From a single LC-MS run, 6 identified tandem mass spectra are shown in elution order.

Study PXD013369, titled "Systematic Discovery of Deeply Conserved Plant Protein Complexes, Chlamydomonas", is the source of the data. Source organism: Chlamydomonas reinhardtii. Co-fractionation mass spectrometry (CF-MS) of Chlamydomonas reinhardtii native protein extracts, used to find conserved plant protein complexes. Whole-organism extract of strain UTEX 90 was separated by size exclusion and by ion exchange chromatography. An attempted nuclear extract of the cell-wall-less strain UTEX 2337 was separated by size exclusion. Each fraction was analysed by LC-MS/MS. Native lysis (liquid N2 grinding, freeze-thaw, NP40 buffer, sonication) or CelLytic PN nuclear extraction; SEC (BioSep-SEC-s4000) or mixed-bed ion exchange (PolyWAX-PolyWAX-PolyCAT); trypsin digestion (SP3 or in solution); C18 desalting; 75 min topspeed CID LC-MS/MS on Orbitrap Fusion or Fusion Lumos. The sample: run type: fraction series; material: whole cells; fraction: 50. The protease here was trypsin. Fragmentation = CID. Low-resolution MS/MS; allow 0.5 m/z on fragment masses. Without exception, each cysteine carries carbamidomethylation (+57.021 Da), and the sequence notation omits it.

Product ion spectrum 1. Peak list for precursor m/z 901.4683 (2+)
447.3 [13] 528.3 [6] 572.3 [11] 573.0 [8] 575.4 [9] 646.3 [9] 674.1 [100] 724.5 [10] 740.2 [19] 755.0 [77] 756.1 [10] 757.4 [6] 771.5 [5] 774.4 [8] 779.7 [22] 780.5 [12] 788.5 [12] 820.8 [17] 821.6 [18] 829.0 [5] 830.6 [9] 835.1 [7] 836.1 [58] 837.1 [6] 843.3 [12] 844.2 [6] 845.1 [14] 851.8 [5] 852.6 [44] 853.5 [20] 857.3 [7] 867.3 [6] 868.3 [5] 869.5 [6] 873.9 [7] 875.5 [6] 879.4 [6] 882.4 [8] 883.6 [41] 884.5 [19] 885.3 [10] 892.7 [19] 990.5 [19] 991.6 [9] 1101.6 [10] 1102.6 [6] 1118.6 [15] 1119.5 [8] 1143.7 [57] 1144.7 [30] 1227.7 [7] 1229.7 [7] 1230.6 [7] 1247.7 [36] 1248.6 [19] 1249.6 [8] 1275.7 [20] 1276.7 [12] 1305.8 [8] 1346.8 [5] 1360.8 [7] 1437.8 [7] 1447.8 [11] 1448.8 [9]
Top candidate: ILQSIEQSEQAKGNEK (0.99)
Molecular formula: C75H128N22O29
Marked peaks:
447.3,y4
575.4,y5
646.3,y6
774.4,y7
990.5,y9
1118.6,y10
1247.7,y11
1360.8,y12
1447.8,y13
724.5,y13(2+)
788.5,y14(2+)
845.1,y15(2+)
1227.7,b11
757.4,y7-17
1101.6,y10-17
1229.7,y11-18
1230.6,y11-17
836.1,y15-18(2+)
882.4,b8-17
892.7,prec-18(2+)
991.6,y9 M+1
1102.6,y10-17 M+1
1119.5,y10 M+1
1248.6,y11 M+1
1448.8,y13 M+1

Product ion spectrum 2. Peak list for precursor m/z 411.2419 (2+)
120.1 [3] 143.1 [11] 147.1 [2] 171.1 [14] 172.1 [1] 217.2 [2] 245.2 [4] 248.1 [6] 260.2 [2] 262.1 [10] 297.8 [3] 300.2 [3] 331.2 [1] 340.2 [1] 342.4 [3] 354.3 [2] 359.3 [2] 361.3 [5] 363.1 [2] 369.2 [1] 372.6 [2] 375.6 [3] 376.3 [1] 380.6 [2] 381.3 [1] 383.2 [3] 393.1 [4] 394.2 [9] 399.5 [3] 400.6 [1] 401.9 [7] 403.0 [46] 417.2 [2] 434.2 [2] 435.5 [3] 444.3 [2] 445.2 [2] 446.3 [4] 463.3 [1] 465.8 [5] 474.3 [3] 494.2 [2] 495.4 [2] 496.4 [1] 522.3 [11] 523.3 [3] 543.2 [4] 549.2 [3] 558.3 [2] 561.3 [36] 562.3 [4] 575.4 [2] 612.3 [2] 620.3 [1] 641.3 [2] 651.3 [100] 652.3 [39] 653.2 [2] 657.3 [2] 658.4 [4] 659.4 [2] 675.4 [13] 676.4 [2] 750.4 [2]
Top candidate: AVEYVLK (0.99)
Molecular formula: C39H64N8O11
Marked peaks:
147.1,y1
359.3,y3
522.3,y4
262.1,y4(2+)
651.3,y5
750.4,y6
171.1,b2
300.2,b3
562.3,b5
675.4,b6
445.2,b4-18
657.3,b6-18
143.1,a2
523.3,y4 M+1
652.3,y5 M+1
676.4,b6 M+1

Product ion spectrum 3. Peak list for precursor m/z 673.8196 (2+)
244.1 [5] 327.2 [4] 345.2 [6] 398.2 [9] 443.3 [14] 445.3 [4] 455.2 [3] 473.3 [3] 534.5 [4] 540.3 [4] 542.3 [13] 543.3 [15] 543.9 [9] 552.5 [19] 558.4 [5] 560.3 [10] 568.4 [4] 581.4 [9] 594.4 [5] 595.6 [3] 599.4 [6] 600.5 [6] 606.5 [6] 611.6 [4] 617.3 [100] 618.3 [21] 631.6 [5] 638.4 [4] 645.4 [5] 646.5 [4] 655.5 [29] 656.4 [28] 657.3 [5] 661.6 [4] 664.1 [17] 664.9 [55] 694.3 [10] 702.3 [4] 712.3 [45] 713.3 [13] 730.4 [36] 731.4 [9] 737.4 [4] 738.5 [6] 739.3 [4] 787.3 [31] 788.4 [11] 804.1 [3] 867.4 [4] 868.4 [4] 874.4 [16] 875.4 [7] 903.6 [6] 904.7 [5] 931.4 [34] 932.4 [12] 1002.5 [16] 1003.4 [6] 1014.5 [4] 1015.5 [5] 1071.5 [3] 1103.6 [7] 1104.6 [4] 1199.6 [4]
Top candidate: GWTAGSGLPDETR (0.99)
Molecular formula: C57H87N17O21
Marked peaks:
730.4,y6
787.3,y7
874.4,y8
931.4,y9
1002.5,y10
1103.6,y11
552.5,y11(2+)
645.4,y12(2+)
244.1,b2
345.2,b3
473.3,b5
560.3,b6
1071.5,b11
327.2,b3-18
398.2,b4-18
455.2,b5-18
542.3,b6-18
712.3,b8-18
445.3,a5
702.3,a8
543.3,y11-18(2+) or b6-17
617.3,y5 or b7
664.9,prec-18(2+)
731.4,y6 M+1
788.4,y7 M+1
875.4,y8 M+1
932.4,y9 M+1
1003.4,y10 M+1
1104.6,y11 M+1

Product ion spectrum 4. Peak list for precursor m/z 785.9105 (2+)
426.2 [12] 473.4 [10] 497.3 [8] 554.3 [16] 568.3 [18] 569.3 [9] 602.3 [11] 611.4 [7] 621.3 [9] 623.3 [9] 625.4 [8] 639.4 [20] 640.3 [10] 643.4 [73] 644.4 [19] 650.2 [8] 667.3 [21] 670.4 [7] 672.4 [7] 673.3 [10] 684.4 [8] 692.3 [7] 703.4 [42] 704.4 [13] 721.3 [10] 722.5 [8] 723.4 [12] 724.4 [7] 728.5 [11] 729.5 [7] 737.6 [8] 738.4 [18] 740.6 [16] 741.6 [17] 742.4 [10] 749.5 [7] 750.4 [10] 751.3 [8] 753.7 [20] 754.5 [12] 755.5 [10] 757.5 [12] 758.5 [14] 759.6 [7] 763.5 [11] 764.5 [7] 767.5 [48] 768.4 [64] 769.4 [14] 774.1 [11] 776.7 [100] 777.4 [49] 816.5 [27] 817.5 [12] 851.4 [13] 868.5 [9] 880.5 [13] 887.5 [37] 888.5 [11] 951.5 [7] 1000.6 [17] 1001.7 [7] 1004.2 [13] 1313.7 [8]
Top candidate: QEANQLAITELQGR (0.99)
Molecular formula: C65H111N21O24
Marked peaks:
473.4,y4
602.3,y5
703.4,y6
816.5,y7
887.5,y8
1000.6,y9
1313.7,y12
684.4,b6
868.5,b8
426.2,b4-17
554.3,b5-17
667.3,b6-17
738.4,b7-17
851.4,b8-17
951.5,b9-18
776.7,prec-18(2+)
704.4,y6 M+1
817.5,y7 M+1
888.5,y8 M+1
1001.7,y9 M+1

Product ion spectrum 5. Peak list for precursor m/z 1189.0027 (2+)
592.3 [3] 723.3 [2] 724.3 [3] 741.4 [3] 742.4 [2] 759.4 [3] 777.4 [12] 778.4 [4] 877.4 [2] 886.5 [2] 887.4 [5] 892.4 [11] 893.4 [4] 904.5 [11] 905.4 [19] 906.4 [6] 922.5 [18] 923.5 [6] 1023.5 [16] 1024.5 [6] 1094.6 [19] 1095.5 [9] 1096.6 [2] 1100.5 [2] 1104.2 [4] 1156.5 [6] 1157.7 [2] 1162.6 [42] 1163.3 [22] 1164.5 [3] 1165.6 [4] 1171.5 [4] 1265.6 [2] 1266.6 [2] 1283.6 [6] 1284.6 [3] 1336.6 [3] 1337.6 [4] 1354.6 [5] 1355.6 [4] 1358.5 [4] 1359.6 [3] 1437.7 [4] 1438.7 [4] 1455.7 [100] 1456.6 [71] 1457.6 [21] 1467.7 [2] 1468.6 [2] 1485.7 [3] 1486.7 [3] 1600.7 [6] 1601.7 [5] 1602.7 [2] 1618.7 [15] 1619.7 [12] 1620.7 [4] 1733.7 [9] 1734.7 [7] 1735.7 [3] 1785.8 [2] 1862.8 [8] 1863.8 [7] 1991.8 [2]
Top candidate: GINTEEDYPYTAMDGQCDVAK (0.99)
Molecular formula: C99H149N25O39S2
Marked peaks:
592.3,y5
777.4,y7
892.4,y8
1023.5,y9
1094.6,y10
1358.5,y12
1455.7,y13
1618.7,y14
1733.7,y15
1862.8,y16
1991.8,y17
1104.2,y19(2+)
922.5,b8
1283.6,b11
1354.6,b12
1485.7,b13
1785.8,b16
1437.7,y13-18
741.4,b7-18
904.5,b8-18
905.4,b8-17
1165.6,b10-17
1265.6,b11-18
1266.6,b11-17
1336.6,b12-18
1337.6,b12-17
1467.7,b13-18
1468.6,b13-17
778.4,y7 M+1
893.4,y8 M+1
906.4,b8-17 M+1
923.5,b8 M+1
1024.5,y9 M+1
1095.5,y10 M+1
1284.6,b11 M+1
1355.6,b12 M+1
1359.6,y12 M+1
1456.6,y13 M+1
1486.7,b13 M+1
1619.7,y14 M+1
1734.7,y15 M+1
1863.8,y16 M+1

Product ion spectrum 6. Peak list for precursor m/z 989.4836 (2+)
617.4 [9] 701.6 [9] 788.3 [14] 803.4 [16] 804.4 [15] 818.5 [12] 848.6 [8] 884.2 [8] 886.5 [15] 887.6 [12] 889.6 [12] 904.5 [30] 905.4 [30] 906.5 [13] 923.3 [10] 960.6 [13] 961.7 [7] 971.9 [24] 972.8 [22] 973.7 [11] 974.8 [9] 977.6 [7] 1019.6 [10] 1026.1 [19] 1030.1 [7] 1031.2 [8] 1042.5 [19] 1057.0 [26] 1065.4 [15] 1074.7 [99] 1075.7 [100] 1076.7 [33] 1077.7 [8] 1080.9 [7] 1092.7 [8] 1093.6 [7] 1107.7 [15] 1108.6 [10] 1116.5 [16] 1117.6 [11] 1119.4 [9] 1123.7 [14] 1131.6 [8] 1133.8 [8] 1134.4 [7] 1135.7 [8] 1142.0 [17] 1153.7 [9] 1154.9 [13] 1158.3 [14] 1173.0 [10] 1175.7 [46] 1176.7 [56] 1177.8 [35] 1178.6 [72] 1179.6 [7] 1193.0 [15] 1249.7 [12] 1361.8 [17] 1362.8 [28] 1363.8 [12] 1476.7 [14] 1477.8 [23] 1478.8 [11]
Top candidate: AMADLDWTPEFGLVDGLK (0.90)
Molecular formula: C90H136N20O28S
Marked peaks:
701.6,y7
848.6,y8
977.6,y9
1074.7,y10
1175.7,y11
1361.8,y12
1476.7,y13
617.4,b6
803.4,b7
904.5,b8
960.6,y9-17
886.5,b8-18
1249.7,a11
961.7,y9-17 M+1